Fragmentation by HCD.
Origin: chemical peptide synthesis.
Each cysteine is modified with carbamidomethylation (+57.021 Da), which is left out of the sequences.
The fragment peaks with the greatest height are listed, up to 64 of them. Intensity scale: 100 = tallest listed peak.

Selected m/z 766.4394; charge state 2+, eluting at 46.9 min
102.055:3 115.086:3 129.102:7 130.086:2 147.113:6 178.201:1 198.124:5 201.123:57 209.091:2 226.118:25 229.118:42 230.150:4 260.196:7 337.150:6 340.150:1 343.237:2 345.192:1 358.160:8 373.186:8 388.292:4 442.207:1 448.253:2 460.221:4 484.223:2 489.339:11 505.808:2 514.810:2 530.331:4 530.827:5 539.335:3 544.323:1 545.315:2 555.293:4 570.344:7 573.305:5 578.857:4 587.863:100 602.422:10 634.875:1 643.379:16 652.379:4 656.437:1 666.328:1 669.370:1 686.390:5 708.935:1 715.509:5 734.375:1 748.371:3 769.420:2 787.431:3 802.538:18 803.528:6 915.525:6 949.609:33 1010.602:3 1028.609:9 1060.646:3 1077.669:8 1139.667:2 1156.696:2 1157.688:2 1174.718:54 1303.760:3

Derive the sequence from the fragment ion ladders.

Precursor neutral mass is 1530.864 Da (m/z 766.4394, charge state 2+).

From the C-terminus, the y series, with water plus one proton (19.018) as its origin:
y1 147.113: +128.095 = K
y2 260.196: +113.083 = L/I
y3 388.292: +128.096 = K
y4 489.339: +101.047 = T
y5 602.422: +113.083 = L/I
y6 715.509: +113.087 = L/I
y7 802.538: +87.029 = S
y8 949.609: +147.071 = F
y9 1077.669: +128.060 = Q
y10 1174.718: +97.049 = P
y11 1303.760: +129.042 = E
What remains between the final y ion and the whole peptide (MH+)? 228.11 = a gap consistent with D + L/I, or E + V, or M + P

With a proton (1.007) as the starting point, the b ladder from the N-terminus reads:
b2 229.118: +228.111 = a gap consistent with D + L/I, or E + V, or M + P
b3 358.160: +129.042 = E

Partial sequence: <gap 228.111>EPQFSLLTKLK. Each L may be isoleucine.

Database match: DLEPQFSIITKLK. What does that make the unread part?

- DL: calculated 228.111, observed 228.111
The peptide's calculated mass is 1530.866 Da.

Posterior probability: 99%
Peak annotations: 102.055 -> imm(E), 129.102 -> y1-H2O, 130.086 -> y1-NH3, 147.113 -> y1, 198.124 -> PQ-CO internal, 201.123 -> a2, 226.118 -> PQ internal, 229.118 -> b2, 230.150 -> TK internal, 260.196 -> y2, 340.150 -> b3-H2O, 358.160 -> b3, 373.186 -> PQF internal, 388.292 -> y3, 460.221 -> PQFS internal, 489.339 -> y4, 530.331 -> y9-H2O++, 530.827 -> y9-NH3++, 539.335 -> y9++, 573.305 -> PQFSI internal, 578.857 -> y10-H2O++, 587.863 -> y10++, 602.422 -> y5, 643.379 -> y11-H2O++, 652.379 -> y11++, 686.390 -> PQFSII internal, 715.509 -> y6, 802.538 -> y7, 949.609 -> y8, 1060.646 -> y9-NH3, 1077.669 -> y9, 1157.688 -> y10-NH3, 1174.718 -> y10, 1303.760 -> y11